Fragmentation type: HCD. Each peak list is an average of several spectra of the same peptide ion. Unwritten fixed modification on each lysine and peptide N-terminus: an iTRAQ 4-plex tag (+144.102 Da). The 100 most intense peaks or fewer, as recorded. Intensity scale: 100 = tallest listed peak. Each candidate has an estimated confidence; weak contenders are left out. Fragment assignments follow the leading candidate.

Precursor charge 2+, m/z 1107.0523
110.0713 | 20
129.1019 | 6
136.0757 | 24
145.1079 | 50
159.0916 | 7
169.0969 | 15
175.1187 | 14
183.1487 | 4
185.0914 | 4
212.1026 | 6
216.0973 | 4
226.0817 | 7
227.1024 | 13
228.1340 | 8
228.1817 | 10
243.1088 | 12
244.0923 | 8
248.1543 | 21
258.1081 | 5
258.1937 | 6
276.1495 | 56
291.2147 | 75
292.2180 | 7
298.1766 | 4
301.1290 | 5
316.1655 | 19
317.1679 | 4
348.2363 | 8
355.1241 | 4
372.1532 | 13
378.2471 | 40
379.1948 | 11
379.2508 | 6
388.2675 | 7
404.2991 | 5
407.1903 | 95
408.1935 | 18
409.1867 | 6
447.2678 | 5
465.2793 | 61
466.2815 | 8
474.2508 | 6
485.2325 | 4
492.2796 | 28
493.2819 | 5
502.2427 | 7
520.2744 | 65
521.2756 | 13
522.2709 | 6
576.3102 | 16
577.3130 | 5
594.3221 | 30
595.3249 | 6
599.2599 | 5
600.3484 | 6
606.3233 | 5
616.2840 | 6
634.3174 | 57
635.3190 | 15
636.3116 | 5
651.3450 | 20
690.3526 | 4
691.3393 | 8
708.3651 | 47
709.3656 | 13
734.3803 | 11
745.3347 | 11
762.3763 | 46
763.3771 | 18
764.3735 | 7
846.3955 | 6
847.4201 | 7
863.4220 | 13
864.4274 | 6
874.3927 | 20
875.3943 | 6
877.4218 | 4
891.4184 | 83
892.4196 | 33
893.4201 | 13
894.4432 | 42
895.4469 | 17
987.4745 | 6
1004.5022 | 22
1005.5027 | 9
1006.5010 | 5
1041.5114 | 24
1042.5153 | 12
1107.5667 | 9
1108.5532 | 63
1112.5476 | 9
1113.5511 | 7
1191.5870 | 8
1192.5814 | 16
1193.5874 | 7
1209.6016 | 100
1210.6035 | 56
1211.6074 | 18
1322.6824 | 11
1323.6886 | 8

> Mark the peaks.
291.2147,y1
378.2471,y2
465.2793,y3
594.3221,y4
708.3651,y5
894.4432,y6
1041.5114,y7
1112.5476,y8
1209.6016,y9
1322.6824,y10
847.4201,y13(2+)
276.1495,b1
407.1903,b2
520.2744,b3
634.3174,b4
762.3763,b5
891.4184,b6
1004.5022,b7
447.2678,y3-H2O
576.3102,y4-H2O
690.3526,y5-H2O
691.3393,y5-NH3
877.4218,y6-NH3
1191.5870,y9-H2O
1192.5814,y9-NH3
874.3927,b6-NH3
987.4745,b7-NH3
248.1543,a1
379.1948,a2
492.2796,a3
606.3233,a4
734.3803,a5
863.4220,a6
169.0969,internal PA
216.0973,internal NE-CO
226.0817,internal NE-H2O
228.1340,internal IN
243.1088,internal NQ
244.0923,internal NE
258.1081,internal QE
301.1290,internal WN
316.1655,internal PAF
372.1532,internal NQE
485.2325,internal INQE
502.2427,internal PAFW
616.2840,internal PAFWN
745.3347,internal PAFWNE
159.0916,imm W
145.1079,cleaved tag
292.2180,y1 isotope
317.1679,internal PAF isotope
379.2508,y2 isotope
408.1935,b2 isotope
466.2815,y3 isotope
493.2819,a3 isotope
521.2756,b3 isotope
522.2709,b3 2nd isotope
577.3130,y4-H2O isotope
595.3249,y4 isotope
635.3190,b4 isotope
636.3116,b4 2nd isotope
709.3656,y5 isotope
763.3771,b5 isotope
764.3735,b5 2nd isotope
864.4274,a6 isotope
875.3943,b6-NH3 isotope
892.4196,b6 isotope
893.4201,b6 2nd isotope
895.4469,y6 isotope
1005.5027,b7 isotope
1006.5010,b7 2nd isotope
1042.5153,y7 isotope
1113.5511,y8 isotope
1193.5874,y9-NH3 isotope
1210.6035,y9 isotope
1211.6074,y9 2nd isotope
1323.6886,y10 isotope

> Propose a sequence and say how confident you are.
MMINQEIPAFWNESSK, almost certain